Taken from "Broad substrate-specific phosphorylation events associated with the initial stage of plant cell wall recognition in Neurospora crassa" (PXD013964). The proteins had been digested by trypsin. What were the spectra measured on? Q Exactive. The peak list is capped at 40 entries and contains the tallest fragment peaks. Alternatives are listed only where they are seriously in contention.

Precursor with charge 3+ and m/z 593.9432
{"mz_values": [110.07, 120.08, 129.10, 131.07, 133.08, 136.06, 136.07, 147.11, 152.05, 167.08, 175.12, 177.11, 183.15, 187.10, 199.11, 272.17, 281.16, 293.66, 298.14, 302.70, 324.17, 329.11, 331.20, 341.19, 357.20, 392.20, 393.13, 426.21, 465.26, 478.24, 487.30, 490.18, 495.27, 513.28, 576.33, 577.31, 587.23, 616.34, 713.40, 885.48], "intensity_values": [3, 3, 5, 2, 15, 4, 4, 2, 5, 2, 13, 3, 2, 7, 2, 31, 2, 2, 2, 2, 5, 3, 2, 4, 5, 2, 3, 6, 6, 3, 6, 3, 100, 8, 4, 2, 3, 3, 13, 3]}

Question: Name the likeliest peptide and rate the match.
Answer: S(+79.97)RS(+79.97)PPPLTAPEALQR
Probability: 99%

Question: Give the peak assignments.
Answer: 357.20 is y6++, 393.13 is b3-H3PO4+, 487.30 is y4+, 490.18 is b4-H3PO4+, 587.23 is b5-H3PO4+, 616.34 is y5+, 713.40 is y6+, 885.48 is y8+

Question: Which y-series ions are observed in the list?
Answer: y4, y5, y6 and y8.

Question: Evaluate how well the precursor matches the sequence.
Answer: By calculation the m/z is 593.9445, which means an error of -2.2 ppm.

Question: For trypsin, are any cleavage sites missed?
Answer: 1, after R2.